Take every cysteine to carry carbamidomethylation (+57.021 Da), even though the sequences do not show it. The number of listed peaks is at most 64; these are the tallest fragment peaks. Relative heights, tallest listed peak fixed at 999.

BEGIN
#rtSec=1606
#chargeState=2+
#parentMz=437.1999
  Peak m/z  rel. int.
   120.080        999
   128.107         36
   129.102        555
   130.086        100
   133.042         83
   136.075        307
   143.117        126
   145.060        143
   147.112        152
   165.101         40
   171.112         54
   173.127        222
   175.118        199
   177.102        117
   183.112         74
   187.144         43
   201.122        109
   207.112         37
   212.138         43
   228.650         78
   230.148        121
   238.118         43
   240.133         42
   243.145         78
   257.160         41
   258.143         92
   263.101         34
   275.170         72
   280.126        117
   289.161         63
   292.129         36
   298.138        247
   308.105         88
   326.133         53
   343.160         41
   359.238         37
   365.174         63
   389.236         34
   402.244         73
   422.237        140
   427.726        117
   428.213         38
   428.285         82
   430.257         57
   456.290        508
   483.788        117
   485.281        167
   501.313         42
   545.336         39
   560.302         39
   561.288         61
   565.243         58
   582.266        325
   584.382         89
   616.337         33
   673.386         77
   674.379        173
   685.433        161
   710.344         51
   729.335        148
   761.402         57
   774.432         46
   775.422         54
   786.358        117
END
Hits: {"SGFCFQK": "high, 99%"}
Mods: only the fixed ones; Elemental formula: C39H56N10O11S; Calculated monoisotopic mass: 872.3851 Da; Precursor error: +0.2 ppm; Share of listed intensity explained: 41%; Backbone bonds with an ion: 6 of 6; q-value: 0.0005; Protein: Pleiotropic regulator 1 (plrg-1, G5EEL2); Residues: 423-429; Measured neutral mass: 872.385 Da; Order not shown by the fragments: none
Ions assigned: 120.08 = F immonium | 129.10 = y1-H2O | 130.09 = y1-NH3 | 133.04 = C(cam) immonium | 145.06 = b2 | 147.11 = y1 | 257.16 = y2-H2O | 258.14 = y2-NH3 | 275.17 = y2 | 292.13 = b3 | 365.17 = y5(2+) | 422.24 = y3 | 565.24 = y4-NH3 | 582.27 = y4 | 729.34 = y5 | 786.36 = y6

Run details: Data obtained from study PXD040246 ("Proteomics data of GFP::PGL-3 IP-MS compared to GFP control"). This sample is of Caenorhabditis elegans origin. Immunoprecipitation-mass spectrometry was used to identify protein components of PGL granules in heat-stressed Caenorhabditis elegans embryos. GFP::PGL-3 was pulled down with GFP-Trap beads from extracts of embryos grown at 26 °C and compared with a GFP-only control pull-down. Sample details: material: embryos; treatment: heat stress (26 °C); extract: GFP-Trap immunoprecipitation. The protein sample was treated with trypsin for digestion. Peptides were fragmented with HCD and the spectra were recorded on Orbitrap Exploris 480.